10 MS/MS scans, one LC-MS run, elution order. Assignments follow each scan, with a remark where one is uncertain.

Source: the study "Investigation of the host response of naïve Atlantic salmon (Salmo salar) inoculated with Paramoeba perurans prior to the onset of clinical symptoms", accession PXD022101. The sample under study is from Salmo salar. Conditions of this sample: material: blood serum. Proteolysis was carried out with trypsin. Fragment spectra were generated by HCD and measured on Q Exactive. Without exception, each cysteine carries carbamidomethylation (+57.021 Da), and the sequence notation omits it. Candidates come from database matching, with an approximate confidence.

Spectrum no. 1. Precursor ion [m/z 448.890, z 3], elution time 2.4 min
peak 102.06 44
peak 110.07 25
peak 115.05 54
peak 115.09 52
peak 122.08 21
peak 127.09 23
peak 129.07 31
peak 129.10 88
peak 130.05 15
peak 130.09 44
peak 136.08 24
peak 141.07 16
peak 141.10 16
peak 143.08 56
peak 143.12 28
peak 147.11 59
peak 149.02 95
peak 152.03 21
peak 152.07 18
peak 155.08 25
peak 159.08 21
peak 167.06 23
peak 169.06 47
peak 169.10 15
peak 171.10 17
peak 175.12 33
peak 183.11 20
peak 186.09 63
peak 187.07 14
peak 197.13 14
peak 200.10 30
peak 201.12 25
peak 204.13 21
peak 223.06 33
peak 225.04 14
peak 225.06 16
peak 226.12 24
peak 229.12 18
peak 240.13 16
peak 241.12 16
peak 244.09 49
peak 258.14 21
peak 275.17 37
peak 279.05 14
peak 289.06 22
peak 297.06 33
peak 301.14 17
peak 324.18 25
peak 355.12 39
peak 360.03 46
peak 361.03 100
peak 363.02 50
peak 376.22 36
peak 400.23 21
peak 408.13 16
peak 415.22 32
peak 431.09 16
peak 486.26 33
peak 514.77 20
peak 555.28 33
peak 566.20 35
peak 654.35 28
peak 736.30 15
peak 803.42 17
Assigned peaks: 147.11 y1, 275.17 y2, 803.42 y7, 486.26 y9 2+, 514.77 y10 2+, 186.09 b2, 129.10 y1-H2O, 130.09 y1-NH3, 258.14 y2-NH3, 169.06 b2-NH3, 102.06 imm(E)
First choice: GQMGPAAEEAKQK
How sure: very high
Next best: nothing close

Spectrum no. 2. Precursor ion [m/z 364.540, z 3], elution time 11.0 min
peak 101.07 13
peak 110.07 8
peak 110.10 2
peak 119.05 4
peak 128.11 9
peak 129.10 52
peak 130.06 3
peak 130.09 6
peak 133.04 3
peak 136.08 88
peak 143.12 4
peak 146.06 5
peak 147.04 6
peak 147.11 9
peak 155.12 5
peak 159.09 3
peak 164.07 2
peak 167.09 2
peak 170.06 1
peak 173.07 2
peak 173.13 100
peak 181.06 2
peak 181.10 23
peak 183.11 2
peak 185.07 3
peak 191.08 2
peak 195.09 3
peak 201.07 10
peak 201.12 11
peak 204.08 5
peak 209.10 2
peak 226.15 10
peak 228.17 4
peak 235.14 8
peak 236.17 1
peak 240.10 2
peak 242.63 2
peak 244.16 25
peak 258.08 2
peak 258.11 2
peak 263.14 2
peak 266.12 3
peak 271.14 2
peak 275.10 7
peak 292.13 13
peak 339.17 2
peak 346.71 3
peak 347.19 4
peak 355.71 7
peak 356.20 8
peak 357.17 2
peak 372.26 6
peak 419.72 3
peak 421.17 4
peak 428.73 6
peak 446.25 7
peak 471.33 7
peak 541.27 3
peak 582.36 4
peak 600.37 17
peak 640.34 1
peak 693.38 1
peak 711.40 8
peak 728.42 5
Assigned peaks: 147.11 y1, 244.16 y2, 372.26 y3, 471.33 y4, 236.17 y4 2+, 600.37 y5, 728.42 y6, 446.25 y7 2+, 201.12 b2, 129.10 y1-H2O, 130.09 y1-NH3, 226.15 y2-H2O, 582.36 y5-H2O, 711.40 y6-NH3, 355.71 y6-H2O 2+, 356.20 y6-NH3 2+, 183.11 b2-H2O, 173.13 a2, 228.17 int. VK, 235.14 int. VY-CO, 240.10 int. QE-H2O, 258.11 int. QE, 263.14 int. VY, 292.13 int. YQ, 339.17 int. QEV-H2O, 357.17 int. QEV, 421.17 int. YQE, 101.07 imm(Q), 136.08 imm(Y)
First choice: TVYQEVKPK
How sure: very high
Next best: nothing close

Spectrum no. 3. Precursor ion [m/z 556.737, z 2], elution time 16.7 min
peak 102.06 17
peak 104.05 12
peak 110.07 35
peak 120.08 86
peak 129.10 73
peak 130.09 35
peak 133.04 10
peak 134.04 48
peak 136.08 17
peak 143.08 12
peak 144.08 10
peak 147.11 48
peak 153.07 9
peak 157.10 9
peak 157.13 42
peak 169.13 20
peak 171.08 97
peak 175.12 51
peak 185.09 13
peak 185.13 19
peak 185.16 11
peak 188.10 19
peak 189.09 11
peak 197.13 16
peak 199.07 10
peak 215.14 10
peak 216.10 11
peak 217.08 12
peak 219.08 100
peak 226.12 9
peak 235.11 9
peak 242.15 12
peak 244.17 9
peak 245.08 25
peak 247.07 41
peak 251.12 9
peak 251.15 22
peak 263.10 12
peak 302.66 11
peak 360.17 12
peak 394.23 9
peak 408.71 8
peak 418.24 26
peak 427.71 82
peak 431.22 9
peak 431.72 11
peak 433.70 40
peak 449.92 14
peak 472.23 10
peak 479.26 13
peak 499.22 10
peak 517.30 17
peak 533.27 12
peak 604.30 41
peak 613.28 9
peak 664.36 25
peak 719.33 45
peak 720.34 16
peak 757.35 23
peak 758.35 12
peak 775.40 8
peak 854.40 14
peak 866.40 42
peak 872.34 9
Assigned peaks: 175.12 y1, 418.24 y3, 533.27 y4, 604.30 y5, 302.66 y5 2+, 719.33 y6, 360.17 y6 2+, 866.40 y7, 433.70 y7 2+, 499.22 y8 2+, 247.07 b2, 219.08 a2, 104.05 imm(M), 120.08 imm(F)
First choice: DMFDADKDR
How sure: very high
Next best: nothing close

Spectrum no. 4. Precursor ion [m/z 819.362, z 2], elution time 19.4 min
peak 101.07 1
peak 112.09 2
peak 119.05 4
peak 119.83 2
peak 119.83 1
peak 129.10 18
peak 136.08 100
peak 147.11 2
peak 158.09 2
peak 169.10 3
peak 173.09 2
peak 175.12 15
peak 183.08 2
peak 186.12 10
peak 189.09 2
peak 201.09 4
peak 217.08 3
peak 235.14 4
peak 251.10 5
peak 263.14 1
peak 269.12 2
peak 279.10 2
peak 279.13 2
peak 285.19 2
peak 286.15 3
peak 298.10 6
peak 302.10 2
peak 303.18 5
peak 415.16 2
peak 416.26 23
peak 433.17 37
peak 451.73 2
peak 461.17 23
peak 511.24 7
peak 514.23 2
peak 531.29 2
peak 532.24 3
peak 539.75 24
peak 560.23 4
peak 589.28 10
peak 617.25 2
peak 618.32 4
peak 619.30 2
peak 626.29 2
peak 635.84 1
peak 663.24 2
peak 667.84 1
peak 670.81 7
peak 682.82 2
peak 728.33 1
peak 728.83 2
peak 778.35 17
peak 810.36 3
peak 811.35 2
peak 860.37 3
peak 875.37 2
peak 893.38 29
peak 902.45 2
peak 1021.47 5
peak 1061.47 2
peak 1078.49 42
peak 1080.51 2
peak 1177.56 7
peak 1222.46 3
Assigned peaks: 175.12 y1, 303.18 y2, 416.26 y3, 531.29 y4, 618.32 y5, 778.35 y6, 893.38 y7, 1021.47 y8, 511.24 y8 2+, 1078.49 y9, 539.75 y9 2+, 1177.56 y10, 589.28 y10 2+, 670.81 y11 2+, 728.33 y12 2+, 183.08 b2, 298.10 b3, 461.17 b4, 560.23 b5, 617.25 b6, 860.37 b8, 1222.46 b11, 158.09 y1-NH3, 286.15 y2-NH3, 875.37 y7-H2O, 1061.47 y9-NH3, 433.17 a4, 532.24 a5, 810.36 parent-H2O 2+, 186.12 int. GK, 235.14 int. YV-CO, 263.14 int. YV, 285.19 int. VGK, 101.07 imm(Q), 112.09 imm(R-NH3), 136.08 imm(Y), 728.83 y12 2+ M+1
First choice: (pyro)-QADYVGKDCSDIQR
How sure: very high
Next best: nothing close

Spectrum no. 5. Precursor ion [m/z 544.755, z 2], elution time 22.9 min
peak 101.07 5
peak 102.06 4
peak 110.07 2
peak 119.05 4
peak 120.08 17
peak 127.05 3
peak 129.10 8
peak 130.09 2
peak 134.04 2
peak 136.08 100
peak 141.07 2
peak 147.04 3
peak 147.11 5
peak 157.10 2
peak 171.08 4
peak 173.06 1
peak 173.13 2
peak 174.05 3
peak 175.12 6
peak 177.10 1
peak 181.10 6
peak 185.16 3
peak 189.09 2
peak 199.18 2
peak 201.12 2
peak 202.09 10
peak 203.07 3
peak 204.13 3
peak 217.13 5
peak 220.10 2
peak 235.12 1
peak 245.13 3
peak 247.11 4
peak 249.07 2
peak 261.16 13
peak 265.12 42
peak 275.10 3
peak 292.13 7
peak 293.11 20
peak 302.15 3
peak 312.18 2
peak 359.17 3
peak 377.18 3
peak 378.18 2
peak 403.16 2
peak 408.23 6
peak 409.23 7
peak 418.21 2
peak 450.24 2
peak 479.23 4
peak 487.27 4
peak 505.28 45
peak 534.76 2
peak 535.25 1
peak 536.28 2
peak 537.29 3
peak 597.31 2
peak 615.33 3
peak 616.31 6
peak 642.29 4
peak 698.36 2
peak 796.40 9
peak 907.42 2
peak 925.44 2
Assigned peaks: 147.11 y1, 204.13 y2, 261.16 y3, 408.23 y4, 505.28 y5, 796.40 y7, 925.44 y8, 293.11 b2, 129.10 y1-H2O, 130.09 y1-NH3, 616.31 y6-NH3, 907.42 y8-H2O, 275.10 b2-H2O, 265.12 a2, 217.13 int. PF-CO, 245.13 int. PF, 292.13 int. YQ, 302.15 int. PFG, 359.17 int. PFGG, 101.07 imm(Q), 102.06 imm(E), 120.08 imm(F), 136.08 imm(Y)
First choice: YEYQPFGGK
How sure: very high
Next best: nothing close

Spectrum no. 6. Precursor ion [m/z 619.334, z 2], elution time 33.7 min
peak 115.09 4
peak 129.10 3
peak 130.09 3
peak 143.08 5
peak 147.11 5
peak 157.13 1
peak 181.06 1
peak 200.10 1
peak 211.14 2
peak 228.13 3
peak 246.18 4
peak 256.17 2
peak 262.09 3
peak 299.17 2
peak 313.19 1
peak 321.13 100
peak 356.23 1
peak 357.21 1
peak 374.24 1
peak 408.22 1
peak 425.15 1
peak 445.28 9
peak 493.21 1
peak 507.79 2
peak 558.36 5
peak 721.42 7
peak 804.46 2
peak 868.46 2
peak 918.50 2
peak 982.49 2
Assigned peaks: 147.11 y1, 246.18 y2, 374.24 y3, 445.28 y4, 558.36 y5, 721.42 y6, 868.46 y7, 143.08 b2, 256.17 b3, 129.10 y1-H2O, 130.09 y1-NH3, 356.23 y3-H2O, 357.21 y3-NH3, 804.46 y7-CH4SO, 918.50 y8-CH4SO, 115.09 a2, 299.17 int. ALN, 313.19 int. IAQ, 425.15 int. NM(ox)Y
First choice: AALNM(ox)YIAQVK
How sure: very high
Next best: nothing close

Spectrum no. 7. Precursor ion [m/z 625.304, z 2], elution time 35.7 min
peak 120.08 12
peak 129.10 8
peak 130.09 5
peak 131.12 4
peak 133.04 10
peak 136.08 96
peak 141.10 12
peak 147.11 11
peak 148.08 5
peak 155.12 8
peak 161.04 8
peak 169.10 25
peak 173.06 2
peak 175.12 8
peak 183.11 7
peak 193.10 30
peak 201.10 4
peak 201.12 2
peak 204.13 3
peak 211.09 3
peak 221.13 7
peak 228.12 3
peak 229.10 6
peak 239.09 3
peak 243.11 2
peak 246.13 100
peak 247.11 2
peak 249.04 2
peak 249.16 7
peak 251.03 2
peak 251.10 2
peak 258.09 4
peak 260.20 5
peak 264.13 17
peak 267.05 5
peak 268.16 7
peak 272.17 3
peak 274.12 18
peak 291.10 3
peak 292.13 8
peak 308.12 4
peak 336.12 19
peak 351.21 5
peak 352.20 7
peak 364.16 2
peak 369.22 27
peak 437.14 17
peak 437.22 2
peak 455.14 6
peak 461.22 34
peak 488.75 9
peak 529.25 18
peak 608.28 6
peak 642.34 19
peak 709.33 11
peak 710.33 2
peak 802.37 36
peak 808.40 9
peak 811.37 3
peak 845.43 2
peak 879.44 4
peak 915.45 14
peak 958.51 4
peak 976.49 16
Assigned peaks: 147.11 y1, 204.13 y2, 364.16 y3, 461.22 y4, 608.28 y5, 709.33 y6, 808.40 y7, 879.44 y8, 976.49 y9, 488.75 y9 2+, 274.12 b2, 129.10 y1-H2O, 130.09 y1-NH3, 133.04 a1, 246.13 a2, 268.16 int. PAV, 120.08 imm(F)
First choice: CIPAVTFPCGK
How sure: very high
Next best: nothing close
Probably mixed in: DGYLCLCPPR, charge 2, m/z 625.79; its peaks: 173.06 b2, 175.12 y1, 272.17 y2, 336.12 b3, 369.22 y3, 529.25 y4, 642.34 y5, 802.37 y6, 915.45 y7

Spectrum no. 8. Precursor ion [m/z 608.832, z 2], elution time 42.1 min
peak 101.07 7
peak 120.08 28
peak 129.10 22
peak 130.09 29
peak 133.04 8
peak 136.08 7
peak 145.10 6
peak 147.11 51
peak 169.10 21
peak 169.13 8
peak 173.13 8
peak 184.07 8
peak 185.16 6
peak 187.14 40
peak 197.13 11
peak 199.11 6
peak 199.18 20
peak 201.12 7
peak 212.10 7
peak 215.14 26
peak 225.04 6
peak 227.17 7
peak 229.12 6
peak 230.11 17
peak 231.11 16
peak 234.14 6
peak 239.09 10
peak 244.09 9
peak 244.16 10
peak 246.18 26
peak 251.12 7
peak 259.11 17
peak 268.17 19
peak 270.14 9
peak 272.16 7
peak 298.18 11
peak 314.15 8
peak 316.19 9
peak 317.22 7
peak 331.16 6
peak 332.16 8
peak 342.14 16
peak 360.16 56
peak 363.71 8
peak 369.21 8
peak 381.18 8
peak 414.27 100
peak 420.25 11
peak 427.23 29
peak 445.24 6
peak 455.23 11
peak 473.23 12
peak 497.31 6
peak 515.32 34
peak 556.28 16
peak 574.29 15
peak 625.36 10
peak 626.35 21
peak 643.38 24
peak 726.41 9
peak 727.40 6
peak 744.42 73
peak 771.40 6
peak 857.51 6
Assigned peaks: 147.11 y1, 317.22 y3, 414.27 y4, 643.38 y7, 744.42 y8, 857.51 y9, 360.16 b4, 473.23 b5, 574.29 b6, 129.10 y1-H2O, 130.09 y1-NH3, 625.36 y7-H2O, 626.35 y7-NH3, 726.41 y8-H2O, 727.40 y8-NH3, 363.71 y8-H2O 2+, 420.25 y9-H2O 2+, 342.14 b4-H2O, 455.23 b5-H2O, 556.28 b6-H2O, 445.24 a5, 169.10 int. AP, 187.14 int. TL-CO, 197.13 int. TL-H2O, 212.10 int. ASA-H2O, 215.14 int. TL, 230.11 int. ASA, 268.17 int. PIG, 298.18 int. TLT-H2O, 316.19 int. TLT, 331.16 int. TASA, 369.21 int. SAPI
First choice: GNSTLTASAPIGK
How sure: low
Next best: GNSTTLASAPIGK [very low]
These differ by one swap of neighbours.

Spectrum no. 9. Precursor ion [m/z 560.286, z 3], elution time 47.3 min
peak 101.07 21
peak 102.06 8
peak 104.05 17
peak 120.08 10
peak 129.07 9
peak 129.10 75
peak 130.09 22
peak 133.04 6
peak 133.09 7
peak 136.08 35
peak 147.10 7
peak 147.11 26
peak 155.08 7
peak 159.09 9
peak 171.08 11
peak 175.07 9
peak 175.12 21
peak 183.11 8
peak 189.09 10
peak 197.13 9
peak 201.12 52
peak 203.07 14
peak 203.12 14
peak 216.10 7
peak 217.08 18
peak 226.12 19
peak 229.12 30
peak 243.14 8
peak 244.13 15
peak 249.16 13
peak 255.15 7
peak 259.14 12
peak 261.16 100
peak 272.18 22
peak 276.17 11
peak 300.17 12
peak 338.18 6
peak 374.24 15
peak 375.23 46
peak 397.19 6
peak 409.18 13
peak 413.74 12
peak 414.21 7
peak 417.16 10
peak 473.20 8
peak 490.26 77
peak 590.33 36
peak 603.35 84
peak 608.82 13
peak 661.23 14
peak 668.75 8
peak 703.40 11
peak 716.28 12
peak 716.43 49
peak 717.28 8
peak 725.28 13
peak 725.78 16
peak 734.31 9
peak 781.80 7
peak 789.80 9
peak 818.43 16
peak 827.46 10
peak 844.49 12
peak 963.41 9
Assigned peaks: 175.12 y1, 276.17 y2, 375.23 y3, 490.26 y4, 603.35 y5, 716.43 y6, 844.49 y7, 217.08 b2, 734.31 b7, 259.14 y2-NH3, 827.46 y7-NH3, 413.74 y7-H2O 2+, 409.18 b8-H2O 2+, 473.20 b9-H2O 2+, 189.09 a2, 101.07 imm(Q), 133.04 imm(C(cam))
First choice: TDKTGCATQIIDVTR
How sure: very high
Next best: nothing close

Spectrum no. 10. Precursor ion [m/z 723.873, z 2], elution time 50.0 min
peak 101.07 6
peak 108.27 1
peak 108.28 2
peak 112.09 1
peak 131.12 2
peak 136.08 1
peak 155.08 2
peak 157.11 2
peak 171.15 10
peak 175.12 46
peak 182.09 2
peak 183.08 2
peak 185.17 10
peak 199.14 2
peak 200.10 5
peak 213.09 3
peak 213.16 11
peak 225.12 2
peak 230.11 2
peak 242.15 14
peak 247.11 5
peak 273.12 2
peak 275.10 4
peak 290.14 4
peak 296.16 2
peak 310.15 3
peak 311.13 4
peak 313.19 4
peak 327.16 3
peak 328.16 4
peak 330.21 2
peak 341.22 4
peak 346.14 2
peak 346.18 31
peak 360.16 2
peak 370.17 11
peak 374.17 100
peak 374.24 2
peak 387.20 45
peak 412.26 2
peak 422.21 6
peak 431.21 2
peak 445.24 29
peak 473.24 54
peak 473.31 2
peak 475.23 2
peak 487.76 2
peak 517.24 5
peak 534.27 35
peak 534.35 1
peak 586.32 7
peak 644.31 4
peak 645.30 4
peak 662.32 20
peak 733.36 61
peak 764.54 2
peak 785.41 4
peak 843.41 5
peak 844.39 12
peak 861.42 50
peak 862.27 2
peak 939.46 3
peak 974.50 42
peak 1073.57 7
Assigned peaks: 175.12 y1, 290.14 y2, 387.20 y3, 534.27 y4, 662.32 y5, 733.36 y6, 861.42 y7, 431.21 y7 2+, 974.50 y8, 487.76 y8 2+, 1073.57 y9, 275.10 b2, 374.17 b3, 473.24 b4, 586.32 b5, 785.41 b7, 157.11 y1-H2O, 273.12 y2-NH3, 370.17 y3-NH3, 517.24 y4-NH3, 644.31 y5-H2O, 645.30 y5-NH3, 843.41 y7-H2O, 844.39 y7-NH3, 422.21 y7-H2O 2+, 247.11 a2, 346.18 a3, 445.24 a4, 171.15 int. VV-CO, 185.17 int. VL-CO, 199.14 int. VV, 200.10 int. QA, 213.09 int. PD, 213.16 int. VL, 242.15 int. LQ, 313.19 int. LQA, 328.16 int. QAQ, 341.22 int. VLQ, 360.16 int. FPD, 412.26 int. VLQA, 475.23 int. QAQF, 101.07 imm(Q), 112.09 imm(R-NH3), 136.08 imm(Y)
First choice: (pyro)-QYVVLQAQFPDR
How sure: very high
Next best: nothing close